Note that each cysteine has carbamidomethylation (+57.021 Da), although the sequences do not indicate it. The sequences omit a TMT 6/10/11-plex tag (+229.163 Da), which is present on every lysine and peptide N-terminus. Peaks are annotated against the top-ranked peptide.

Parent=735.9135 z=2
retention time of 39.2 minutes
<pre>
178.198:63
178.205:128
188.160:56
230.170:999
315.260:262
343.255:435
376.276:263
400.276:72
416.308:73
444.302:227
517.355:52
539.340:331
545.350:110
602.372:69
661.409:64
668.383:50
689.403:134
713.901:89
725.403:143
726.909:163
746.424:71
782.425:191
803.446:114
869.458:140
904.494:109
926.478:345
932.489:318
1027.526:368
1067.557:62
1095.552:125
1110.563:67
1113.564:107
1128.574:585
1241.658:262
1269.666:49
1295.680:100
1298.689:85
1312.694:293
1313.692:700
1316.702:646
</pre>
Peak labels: 376.276 [y1], 539.340 [y2], 668.383 [y3], 725.403 [y4], 782.425 [y5], 869.458 [y6], 926.478 [y7], 1027.526 [y8], 1128.574 [y9], 343.255 [b1], 444.302 [b2], 545.350 [b3], 602.372 [b4], 689.403 [b5], 746.424 [b6], 803.446 [b7], 932.489 [b8], 1095.552 [b9], 1110.563 [y9-H2O], 315.260 [a1], 416.308 [a2], 517.355 [a3], 661.409 [a5], 904.494 [a8], 1067.557 [a9], 726.909 [precursor-H2O²⁺], 230.170 [cleaved tag]
Call: LTTGSGGEYK
How sure: firm
Precursor mass error: -0.5 ppm
Matched intensity: 69%
Bond coverage: 9 of 9
From protein: Acyl-CoA synthetase short-chain family member 3, mitochondrial (Acss3, Q14DH7)
Measured neutral mass: 1469.812 Da
Peptide ends: one end was not made by the enzyme
Order taken from the database: none

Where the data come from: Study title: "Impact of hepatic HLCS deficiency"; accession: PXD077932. Biological source: Mus musculus. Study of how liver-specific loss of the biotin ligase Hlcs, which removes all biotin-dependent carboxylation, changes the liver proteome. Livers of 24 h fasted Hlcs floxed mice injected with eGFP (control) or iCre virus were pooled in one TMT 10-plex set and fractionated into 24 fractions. Recorded for this sample: run type: fraction series; material: liver; genotype: Hlcs floxed; time: 24 h fasted; tmt mix: eGFP-injected control and iCre-injected Hlcs liver knockout; fraction: 5. Proteolytic enzyme: trypsin. MS instrument: Orbitrap Fusion Lumos | fragmentation: HCD.